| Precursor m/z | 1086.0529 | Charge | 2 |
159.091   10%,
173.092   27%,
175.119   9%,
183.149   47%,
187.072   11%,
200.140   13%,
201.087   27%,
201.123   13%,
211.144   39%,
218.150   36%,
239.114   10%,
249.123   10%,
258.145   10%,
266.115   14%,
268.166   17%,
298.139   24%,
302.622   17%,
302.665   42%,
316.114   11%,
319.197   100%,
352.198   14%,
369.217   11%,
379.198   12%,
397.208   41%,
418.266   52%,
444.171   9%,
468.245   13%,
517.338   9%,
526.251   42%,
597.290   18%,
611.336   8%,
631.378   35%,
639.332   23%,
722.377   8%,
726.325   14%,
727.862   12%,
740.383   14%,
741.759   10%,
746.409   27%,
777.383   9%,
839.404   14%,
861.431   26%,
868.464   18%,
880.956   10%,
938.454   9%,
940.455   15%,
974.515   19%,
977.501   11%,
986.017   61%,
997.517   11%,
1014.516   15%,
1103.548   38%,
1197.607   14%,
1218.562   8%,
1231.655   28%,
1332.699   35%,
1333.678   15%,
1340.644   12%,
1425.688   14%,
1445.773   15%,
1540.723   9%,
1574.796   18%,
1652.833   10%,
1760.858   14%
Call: AEPLGEELTKEIDDNVVTAK
Confidence in the match: very strong, 99%
Molecular formula: C93H155N23O36
Calculated mass: 2170.1005 Da
Mass error: -4.3 ppm
Share of listed intensity explained: 76%
Backbone bonds with an ion: 17 of 19
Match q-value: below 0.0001
Protein match: Elongation factor 2 (EmuJ_000865300, A0A068Y960)
Taxon: Echinococcus multilocularis
Neutral mass: 2170.091 Da
Order not fixed by the main ion series: A1-E2, A19-K20
Matched peaks: a2 = 173.092 | int(PL-CO) = 183.149 | int(GE) = 187.072 | y2-H2O = 200.140 | b2 = 201.087 | y2-NH3 = 201.123 | int(PL) = 211.144 | y2 = 218.150 | int(KE) = 258.145 | int(PLG) = 268.166 | b3 = 298.139 | int(GEE) = 316.114 | y3 = 319.197 | int(EPLG) = 397.208 | y4 = 418.266 | int(DDNV) = 444.171 | b5 = 468.245 | y5 = 517.338 | int(PLGEE) = 526.251 | b6 = 597.290 | y6 = 631.378 | int(PLGEEL) = 639.332 | b7 = 726.325 | y7 = 746.409 | b8 = 839.404 | y8 = 861.431 | y16^2+ = 880.956 | b9 = 940.455 | y9 = 974.515 | b18^2+ = 977.501 | y18^2+ = 986.017 | y10 = 1103.548 | b11 = 1197.607 | y11 = 1231.655 | y12 = 1332.699 | b13 = 1425.688 | y13 = 1445.773 | b14 = 1540.723 | y14 = 1574.796 | y16 = 1760.858

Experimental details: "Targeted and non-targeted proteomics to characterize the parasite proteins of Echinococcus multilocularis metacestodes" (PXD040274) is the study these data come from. Sampled organism(s): Echinococcus multilocularis. Vesicle tissue lysed in 8 M urea, reduced, alkylated, short SDS-PAGE, lane cut into five slices, in-gel trypsin digestion; nanoLC C18 40-min gradient on Q Exactive, data-dependent top-10 label-free acquisition. Recorded for this sample: material: metacestode vesicle tissue; method: nanoLC C18, Q Exactive, data-dependent label-free. Cleavage enzyme: trypsin. Fragmentation was done with HCD.